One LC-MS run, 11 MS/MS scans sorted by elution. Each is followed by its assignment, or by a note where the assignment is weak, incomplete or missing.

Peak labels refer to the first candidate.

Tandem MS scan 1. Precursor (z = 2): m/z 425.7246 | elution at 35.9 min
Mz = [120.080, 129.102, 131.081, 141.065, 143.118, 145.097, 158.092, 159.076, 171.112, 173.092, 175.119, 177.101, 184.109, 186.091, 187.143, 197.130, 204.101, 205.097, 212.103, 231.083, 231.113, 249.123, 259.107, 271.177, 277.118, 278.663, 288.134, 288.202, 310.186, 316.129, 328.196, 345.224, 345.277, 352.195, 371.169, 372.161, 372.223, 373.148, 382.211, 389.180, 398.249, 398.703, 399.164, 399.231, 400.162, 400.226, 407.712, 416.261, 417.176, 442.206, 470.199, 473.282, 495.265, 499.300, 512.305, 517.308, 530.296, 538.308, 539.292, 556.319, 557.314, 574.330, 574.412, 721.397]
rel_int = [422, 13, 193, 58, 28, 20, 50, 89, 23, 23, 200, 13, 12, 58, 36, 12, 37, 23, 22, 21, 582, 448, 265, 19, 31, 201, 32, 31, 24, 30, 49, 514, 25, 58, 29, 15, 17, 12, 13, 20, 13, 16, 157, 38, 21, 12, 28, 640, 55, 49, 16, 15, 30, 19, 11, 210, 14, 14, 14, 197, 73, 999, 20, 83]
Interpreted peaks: y1 175.119; y2 288.202; y3 345.224; y4 416.261; y5 517.308; y6 574.330; y7 721.397; b2 277.118; y1-NH3 158.092; y2-NH3 271.177; y3-NH3 328.196; y4-H2O 398.249; y4-NH3 399.231; y5-H2O 499.300; y6-H2O 556.319; y6-H2O++ 278.663; y7-H2O++ 352.195; b2-H2O 259.107; b3-H2O 316.129; b4-H2O 417.176; a2 249.123; GT-CO internal 131.081; GT-H2O internal 141.065; GL-CO internal 143.118; TA-CO internal 145.097; GT internal 159.076; GL internal 171.112; TA internal 173.092; FG-CO internal 177.101; FG internal 205.097; immonium F 120.080
Best hit: EFGTAGLR
Probability correct: 0.99

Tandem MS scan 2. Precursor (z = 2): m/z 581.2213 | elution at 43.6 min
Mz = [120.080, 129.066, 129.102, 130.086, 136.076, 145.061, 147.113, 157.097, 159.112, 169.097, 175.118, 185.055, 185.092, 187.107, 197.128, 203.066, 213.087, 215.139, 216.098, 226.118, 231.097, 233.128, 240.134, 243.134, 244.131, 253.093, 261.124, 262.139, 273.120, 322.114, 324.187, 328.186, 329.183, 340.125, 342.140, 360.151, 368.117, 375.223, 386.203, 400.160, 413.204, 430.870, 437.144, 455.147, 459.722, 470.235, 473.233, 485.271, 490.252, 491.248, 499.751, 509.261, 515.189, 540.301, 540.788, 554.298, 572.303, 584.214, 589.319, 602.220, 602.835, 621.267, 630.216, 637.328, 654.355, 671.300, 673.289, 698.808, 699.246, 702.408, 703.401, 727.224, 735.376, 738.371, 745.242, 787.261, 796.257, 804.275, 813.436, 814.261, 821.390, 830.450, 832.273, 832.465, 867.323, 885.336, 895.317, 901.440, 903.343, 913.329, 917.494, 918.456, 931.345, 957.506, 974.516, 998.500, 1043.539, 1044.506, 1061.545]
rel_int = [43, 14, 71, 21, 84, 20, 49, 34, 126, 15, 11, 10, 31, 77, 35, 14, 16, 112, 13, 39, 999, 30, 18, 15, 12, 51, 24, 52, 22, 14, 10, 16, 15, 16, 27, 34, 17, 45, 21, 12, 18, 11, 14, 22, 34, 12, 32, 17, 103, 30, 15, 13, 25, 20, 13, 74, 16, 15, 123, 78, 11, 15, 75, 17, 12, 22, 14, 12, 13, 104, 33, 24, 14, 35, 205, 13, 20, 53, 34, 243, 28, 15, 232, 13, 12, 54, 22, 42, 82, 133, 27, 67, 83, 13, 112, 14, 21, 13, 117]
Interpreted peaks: y2 231.097; b5 630.216; b6 745.242; b7 832.273; b8 931.345; y2-H2O 213.087; b6-H2O 727.224; b7-H2O 814.261; b8-H2O 913.329; a2 203.066; a5 602.220; a7 804.275; a8 903.343; SV-CO internal 159.112; SV-H2O internal 169.097; SV internal 187.107; VP internal 197.128; DH internal 253.093; HDS-H2O internal 322.114; HDS internal 340.125; DHD internal 368.117; FDH internal 400.160; DFDH internal 515.189; immonium F 120.080
Best hit: DDFDHDSVPD
Probability correct: 0.55

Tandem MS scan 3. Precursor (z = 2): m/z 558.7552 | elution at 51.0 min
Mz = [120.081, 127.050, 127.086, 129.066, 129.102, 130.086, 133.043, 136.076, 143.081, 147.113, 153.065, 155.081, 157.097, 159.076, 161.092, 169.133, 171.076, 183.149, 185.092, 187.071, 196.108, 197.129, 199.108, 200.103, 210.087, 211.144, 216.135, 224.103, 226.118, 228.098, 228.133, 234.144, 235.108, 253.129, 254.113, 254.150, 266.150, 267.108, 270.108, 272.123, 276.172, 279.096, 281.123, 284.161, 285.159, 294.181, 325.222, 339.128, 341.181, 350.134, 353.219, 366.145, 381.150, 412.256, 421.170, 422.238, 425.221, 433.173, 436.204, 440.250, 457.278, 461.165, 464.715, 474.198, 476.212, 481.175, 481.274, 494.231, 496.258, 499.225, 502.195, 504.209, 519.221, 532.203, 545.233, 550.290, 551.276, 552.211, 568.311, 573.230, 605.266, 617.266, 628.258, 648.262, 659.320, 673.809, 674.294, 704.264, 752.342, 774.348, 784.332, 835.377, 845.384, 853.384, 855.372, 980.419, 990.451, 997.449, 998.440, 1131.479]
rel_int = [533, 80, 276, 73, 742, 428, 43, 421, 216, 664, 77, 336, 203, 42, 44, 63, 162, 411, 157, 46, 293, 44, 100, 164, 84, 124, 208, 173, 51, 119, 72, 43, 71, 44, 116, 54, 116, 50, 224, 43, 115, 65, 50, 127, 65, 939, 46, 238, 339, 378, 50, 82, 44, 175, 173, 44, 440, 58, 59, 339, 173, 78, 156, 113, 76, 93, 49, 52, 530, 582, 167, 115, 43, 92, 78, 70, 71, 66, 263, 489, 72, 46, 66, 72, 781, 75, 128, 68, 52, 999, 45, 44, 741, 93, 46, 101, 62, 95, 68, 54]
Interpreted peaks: y1 147.113; y2 294.181; y3 425.221; y4 496.258; y5 659.320; y6 774.348; y7 845.384; b2 171.076; b3 272.123; y1-H2O 129.102; y1-NH3 130.086; y2-H2O 276.172; y8-H2O++ 464.715; y9-H2O 997.449; y9-H2O++ 499.225; b2-H2O 153.065; b3-H2O 254.113; a2 143.081; AD-CO internal 159.076; AD internal 187.071; YA internal 235.108; DY internal 279.096; ADY internal 350.134; YAM internal 366.145; ADYA internal 421.170; DYAM internal 481.175; immonium F 120.081; immonium Y 136.076
Best hit: TS(-18.01)TADYAMFK
Probability correct: 0.45
Other candidates: T(-18.01)STADYAMFK, probability 0.25; TST(-18.01)ADYAMFK, probability 0.20

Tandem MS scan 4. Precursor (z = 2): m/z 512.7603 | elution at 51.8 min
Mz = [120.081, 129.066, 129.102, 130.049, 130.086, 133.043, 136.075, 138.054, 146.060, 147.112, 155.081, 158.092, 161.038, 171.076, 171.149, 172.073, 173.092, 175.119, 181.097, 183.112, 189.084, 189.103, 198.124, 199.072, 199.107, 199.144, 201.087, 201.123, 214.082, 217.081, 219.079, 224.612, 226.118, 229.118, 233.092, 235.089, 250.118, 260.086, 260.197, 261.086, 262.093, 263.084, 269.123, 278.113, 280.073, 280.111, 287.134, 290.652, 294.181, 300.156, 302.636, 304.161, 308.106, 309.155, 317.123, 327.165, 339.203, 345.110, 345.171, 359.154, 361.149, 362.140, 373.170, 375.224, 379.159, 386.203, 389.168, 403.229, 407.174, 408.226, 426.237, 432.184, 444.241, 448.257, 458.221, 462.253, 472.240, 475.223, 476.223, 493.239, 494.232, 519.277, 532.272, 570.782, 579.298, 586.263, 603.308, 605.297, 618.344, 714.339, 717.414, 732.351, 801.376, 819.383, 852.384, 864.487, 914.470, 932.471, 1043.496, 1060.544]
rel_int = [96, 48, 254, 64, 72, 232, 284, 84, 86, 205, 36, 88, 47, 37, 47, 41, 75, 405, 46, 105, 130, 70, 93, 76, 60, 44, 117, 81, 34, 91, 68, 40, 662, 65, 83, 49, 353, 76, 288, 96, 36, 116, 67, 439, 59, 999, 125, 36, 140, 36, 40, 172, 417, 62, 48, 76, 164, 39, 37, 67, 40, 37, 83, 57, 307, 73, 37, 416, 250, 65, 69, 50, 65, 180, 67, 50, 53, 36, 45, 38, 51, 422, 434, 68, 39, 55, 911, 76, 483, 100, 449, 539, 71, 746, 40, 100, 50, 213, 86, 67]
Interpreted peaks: y1 147.112; y2 260.197; y3 375.224; y4 462.253; y5 519.277; y6 618.344; y7 717.414; y8 864.487; b2 308.106; b3 407.174; y1-H2O 129.102; y1-NH3 130.086; y4-H2O 444.241; b3-H2O 389.168; a1 133.043; a2 280.111; GSD internal 260.086; VGSD internal 359.154; GSDL internal 373.170; immonium F 120.081
Best hit: C(+57.02)FVVGSDLK
Probability correct: 0.99

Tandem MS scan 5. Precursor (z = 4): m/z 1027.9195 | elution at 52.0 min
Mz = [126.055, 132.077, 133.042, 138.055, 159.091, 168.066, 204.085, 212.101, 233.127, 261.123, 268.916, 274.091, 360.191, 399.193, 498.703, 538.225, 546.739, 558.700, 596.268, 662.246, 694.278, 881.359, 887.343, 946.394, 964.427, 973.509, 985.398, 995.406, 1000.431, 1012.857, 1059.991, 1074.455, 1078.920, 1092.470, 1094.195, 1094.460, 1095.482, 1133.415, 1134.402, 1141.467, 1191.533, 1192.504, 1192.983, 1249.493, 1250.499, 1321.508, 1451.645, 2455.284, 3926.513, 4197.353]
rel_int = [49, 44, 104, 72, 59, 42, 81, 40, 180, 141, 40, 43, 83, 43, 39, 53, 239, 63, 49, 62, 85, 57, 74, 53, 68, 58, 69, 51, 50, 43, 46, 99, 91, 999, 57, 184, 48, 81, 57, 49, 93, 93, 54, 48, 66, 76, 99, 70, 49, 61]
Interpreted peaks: y3 399.193; y8 881.359; y9 995.406; y10 1092.470; y10++ 546.739; y11 1191.533; y11++ 596.268; y13 1451.645; b6 662.246; b10 1133.415; b22++ 1249.493; b35+++ 1321.508; y10-H2O 1074.455; y10-NH3++ 538.225; b18-NH3++ 1012.857; PN internal 212.101; PY-CO internal 233.127; PY internal 261.123; PYV internal 360.191; immonium C(cam) 133.042
Best hit: IGDTC(+57.02)DNNQDIDEDGHQNNLDNC(+57.02)PYVPNAN(-17.03)QADHDK
Probability correct: 0.20
Other candidates: IGDTC(+57.02)DNNQDIDEDGHQNNLDNC(+57.02)PYVPNANQ(-17.03)ADHDK, probability 0.10; IGDTC(+57.02)DNNQDIDEDGHQNNLDNC(+57.02)PYVPN(-17.03)ANQADHDK, probability 0.05

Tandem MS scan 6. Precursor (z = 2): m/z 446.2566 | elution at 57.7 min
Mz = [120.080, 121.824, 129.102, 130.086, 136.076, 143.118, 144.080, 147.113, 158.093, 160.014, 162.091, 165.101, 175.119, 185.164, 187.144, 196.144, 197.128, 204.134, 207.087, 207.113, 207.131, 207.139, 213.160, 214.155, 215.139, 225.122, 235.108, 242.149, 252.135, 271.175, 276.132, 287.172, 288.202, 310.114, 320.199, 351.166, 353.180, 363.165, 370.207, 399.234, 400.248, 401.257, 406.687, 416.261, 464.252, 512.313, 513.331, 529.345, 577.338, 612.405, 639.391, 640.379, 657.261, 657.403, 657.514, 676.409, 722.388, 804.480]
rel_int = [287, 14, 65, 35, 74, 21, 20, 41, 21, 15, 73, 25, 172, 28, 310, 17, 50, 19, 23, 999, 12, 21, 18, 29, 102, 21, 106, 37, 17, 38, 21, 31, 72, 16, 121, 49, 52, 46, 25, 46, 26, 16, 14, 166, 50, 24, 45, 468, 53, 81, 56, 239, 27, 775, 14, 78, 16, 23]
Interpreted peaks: y1 175.119; y2 288.202; y3 416.261; y4 529.345; y5 657.403; y6 804.480; b2 235.108; b3 363.165; y1-NH3 158.093; y2-NH3 271.175; y3-NH3 399.234; y4-NH3 512.313; y5-NH3 640.379; a2 207.113; QL-CO internal 214.155; QL internal 242.149; FQ internal 276.132; QLQ internal 370.207; immonium F 120.080
Best hit: SFQLQIR
Probability correct: 0.99

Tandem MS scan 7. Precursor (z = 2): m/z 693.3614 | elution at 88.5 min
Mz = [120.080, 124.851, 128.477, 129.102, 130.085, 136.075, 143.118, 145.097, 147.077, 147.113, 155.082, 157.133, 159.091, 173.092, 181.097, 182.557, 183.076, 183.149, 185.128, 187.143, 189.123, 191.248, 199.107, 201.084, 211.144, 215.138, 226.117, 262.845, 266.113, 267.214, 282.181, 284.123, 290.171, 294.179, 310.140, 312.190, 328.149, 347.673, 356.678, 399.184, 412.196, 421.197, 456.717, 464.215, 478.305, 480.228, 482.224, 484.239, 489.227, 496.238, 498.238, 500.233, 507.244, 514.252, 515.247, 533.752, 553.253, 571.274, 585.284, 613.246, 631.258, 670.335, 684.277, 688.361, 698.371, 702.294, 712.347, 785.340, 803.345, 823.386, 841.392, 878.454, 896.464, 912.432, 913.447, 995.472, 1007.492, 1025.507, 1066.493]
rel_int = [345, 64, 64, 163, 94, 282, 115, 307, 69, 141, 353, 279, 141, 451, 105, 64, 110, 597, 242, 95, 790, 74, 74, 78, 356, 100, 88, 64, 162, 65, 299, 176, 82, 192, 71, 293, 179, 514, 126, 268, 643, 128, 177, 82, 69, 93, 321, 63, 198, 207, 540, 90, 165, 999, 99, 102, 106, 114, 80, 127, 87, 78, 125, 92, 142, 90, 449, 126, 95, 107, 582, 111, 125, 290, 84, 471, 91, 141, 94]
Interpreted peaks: y2 189.123; y3 290.171; b2 185.128; b3 282.181; b7 698.371; b9 896.464; b10 1025.507; y7-H2O 670.335; b5-H2O 478.305; b9-H2O 878.454; a2 157.133
Best hit: LAPITSDPTEATAV
Probability correct: 0.99

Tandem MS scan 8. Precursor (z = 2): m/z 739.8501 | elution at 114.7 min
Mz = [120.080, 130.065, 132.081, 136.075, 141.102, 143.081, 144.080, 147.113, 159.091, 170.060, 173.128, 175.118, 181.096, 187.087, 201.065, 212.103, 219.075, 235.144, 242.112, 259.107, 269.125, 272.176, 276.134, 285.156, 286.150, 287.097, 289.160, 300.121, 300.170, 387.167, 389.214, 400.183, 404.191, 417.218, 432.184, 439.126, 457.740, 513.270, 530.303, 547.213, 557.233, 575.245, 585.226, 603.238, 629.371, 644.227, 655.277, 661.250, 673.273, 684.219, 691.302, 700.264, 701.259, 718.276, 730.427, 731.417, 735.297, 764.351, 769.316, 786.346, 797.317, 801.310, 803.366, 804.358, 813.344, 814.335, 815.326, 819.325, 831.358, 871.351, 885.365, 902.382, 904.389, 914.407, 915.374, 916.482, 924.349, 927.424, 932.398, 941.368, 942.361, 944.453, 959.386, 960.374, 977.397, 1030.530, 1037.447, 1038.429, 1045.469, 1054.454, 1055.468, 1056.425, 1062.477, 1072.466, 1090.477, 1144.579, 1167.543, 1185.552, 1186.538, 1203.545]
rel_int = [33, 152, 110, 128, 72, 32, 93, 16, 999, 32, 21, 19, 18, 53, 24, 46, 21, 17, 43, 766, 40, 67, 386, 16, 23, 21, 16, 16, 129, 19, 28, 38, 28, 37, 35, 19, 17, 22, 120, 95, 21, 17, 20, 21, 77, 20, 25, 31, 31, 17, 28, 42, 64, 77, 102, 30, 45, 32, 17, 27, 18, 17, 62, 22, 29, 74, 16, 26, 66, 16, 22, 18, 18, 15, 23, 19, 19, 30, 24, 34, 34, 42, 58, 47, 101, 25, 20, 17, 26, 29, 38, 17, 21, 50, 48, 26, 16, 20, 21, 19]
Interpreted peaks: y2 276.134; y3 389.214; b7 691.302; b10 977.397; b11 1090.477; b12 1203.545; b3-H2O 242.112; b10-H2O 959.386; b10-NH3 960.374; b11-H2O 1072.466; b12-H2O 1185.552; b12-NH3 1186.538; a11 1062.477; PNG internal 269.125; NGI internal 285.156; DNG internal 287.097; STPN internal 400.183; PNGY internal 432.184; PNGYD internal 547.213; immonium Y 136.075; immonium W 159.091
Best hit: ASTPNGYDNGIIWA
Probability correct: 0.70

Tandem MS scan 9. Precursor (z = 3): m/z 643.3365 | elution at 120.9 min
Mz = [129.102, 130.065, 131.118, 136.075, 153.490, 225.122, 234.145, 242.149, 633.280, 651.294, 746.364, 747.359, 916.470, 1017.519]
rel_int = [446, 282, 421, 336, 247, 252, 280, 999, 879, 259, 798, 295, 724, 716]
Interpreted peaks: y2 234.145; y6 633.280; y7 746.364; y9 916.470; y10 1017.519; b2 242.149; y1-H2O 129.102; b2-NH3 225.122
Best hit: LQVELDNVTGLLSQSD(-18.01)SK
Probability correct: 0.15
Other candidates: LQVELDNVTGLLS(-18.01)QSDSK, probability 0.15; LQVELDNVTGLLSQS(-18.01)DSK, probability 0.10

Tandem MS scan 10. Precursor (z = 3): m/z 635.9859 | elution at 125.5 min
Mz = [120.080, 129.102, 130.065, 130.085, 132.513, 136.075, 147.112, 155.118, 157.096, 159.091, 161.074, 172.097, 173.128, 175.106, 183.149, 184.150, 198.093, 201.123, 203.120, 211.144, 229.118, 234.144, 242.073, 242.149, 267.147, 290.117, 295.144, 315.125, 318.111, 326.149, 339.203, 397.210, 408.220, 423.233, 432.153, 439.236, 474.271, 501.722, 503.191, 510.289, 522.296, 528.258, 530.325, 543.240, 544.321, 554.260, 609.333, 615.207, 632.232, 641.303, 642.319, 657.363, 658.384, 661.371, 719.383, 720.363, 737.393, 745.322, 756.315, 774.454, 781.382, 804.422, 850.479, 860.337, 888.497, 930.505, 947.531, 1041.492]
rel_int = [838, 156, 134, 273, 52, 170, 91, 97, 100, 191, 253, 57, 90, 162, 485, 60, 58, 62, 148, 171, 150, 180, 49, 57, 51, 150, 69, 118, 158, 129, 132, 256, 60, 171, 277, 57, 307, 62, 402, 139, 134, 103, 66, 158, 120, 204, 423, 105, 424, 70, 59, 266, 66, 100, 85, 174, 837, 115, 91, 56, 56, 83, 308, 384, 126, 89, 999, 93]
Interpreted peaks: y3 423.233; y4 522.296; y5 609.333; y6 737.393; y7 850.479; y8 947.531; y8++ 474.271; b2 318.111; b3 432.153; b4 503.191; b5 632.232; b6 745.322; b7 860.337; y6-H2O 719.383; y6-NH3 720.363; y8-NH3 930.505; b5-NH3 615.207; a1 161.074; a2 290.117; PI-CO internal 183.149; LD-CO internal 201.123; PI internal 211.144; LD internal 229.118; IQ internal 242.149; PIQ internal 339.203; immonium F 120.080; PI-CO internal iso1 184.150
Best hit: (+57.02)-MENAELDVPIQSVFTR
Probability correct: 0.70

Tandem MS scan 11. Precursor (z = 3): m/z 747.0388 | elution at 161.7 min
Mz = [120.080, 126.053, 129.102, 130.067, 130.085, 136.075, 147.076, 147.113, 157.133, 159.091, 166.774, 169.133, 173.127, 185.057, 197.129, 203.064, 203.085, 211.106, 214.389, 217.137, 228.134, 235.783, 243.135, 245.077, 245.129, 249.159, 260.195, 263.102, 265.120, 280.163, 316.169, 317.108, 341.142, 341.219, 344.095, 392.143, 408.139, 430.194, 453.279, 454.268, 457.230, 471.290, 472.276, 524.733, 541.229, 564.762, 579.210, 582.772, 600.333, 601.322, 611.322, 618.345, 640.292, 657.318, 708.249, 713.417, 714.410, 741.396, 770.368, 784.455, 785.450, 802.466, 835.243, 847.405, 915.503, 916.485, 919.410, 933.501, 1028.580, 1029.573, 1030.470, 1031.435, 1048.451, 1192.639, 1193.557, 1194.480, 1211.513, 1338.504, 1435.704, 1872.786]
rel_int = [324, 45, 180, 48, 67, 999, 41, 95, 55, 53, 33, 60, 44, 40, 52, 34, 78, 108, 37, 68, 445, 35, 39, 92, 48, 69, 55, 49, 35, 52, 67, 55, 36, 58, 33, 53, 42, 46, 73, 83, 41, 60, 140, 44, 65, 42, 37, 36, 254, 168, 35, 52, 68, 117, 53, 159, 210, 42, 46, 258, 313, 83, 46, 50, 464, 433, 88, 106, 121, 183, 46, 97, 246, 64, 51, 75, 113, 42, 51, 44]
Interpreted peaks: nothing assigned
Best hit: none found

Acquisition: Organism(s): Homo sapiens. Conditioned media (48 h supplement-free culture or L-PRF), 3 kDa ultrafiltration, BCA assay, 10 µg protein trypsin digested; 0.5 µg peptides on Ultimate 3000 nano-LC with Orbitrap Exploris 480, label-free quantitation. The peptides come from proteins digested with trypsin. Fragmented using HCD.